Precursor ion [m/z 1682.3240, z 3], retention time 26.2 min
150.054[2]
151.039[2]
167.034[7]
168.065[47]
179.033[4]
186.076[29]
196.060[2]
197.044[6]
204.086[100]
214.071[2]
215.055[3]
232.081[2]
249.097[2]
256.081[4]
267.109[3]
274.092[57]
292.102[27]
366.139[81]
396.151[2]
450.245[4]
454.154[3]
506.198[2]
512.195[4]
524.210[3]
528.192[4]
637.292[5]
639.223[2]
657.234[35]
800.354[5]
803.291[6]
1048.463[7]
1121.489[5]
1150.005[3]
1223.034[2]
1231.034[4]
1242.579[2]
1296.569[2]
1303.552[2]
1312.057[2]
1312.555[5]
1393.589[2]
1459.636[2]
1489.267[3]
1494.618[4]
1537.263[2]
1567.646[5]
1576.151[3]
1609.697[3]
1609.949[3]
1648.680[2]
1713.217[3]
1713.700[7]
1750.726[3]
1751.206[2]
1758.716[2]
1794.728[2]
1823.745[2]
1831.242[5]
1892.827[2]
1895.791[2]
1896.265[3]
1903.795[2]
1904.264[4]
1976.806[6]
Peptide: EHEGAIYPDNTTDFQR plus an N-glycan near 3152 Da; its composition is open, fairly confident, 90%
Neutral mass: 5043.950 Da
Interpreted peaks:
150.054[2] unknown
151.039[2] unknown
167.034[7] unknown
168.065[47] ox HexNAc-2H2O
179.033[4] unknown
186.076[29] ox HexNAc-H2O
196.060[2] unknown
197.044[6] unknown
204.086[100] ox HexNAc
214.071[2] unknown
215.055[3] unknown
232.081[2] unknown
249.097[2] b2-H2O+
256.081[4] unknown
267.109[3] b2+
274.092[57] ox NeuAc-H2O
292.102[27] ox NeuAc
366.139[81] ox HexHexNAc
396.151[2] b3+
450.245[4] y3+
454.154[3] unknown
506.198[2] b5-H2O+
512.195[4] unknown
524.210[3] b5+
528.192[4] ox Hex2HexNAc
637.292[5] b6+
639.223[2] unknown
657.234[35] ox HexHexNAcNeuAc
800.354[5] b7+
803.291[6] unknown
1048.463[7] Y1++
1121.489[5] unknown
1150.005[3] Y2++
1223.034[2] unknown
1231.034[4] Y3++
1242.579[2] unknown
1296.569[2] unknown
1303.552[2] unknown
1312.057[2] Y4++
1312.555[5] Y4++ isotope
1393.589[2] unknown
1459.636[2] unknown
1489.267[3] unknown
1494.618[4] unknown
1537.263[2] unknown
1567.646[5] unknown
1576.151[3] unknown
1609.697[3] y14-NH3+
1609.949[3] unknown
1648.680[2] unknown
1713.217[3] unknown
1713.700[7] unknown
1750.726[3] unknown
1751.206[2] unknown
1758.716[2] unknown
1794.728[2] unknown
1823.745[2] unknown
1831.242[5] unknown
1892.827[2] Y0+
1895.791[2] unknown
1896.265[3] unknown
1903.795[2] unknown
1904.264[4] unknown
1976.806[6] unknown

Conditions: The sample: material: plasma. The sample was digested using trypsin. Method used for fragmentation: HCD.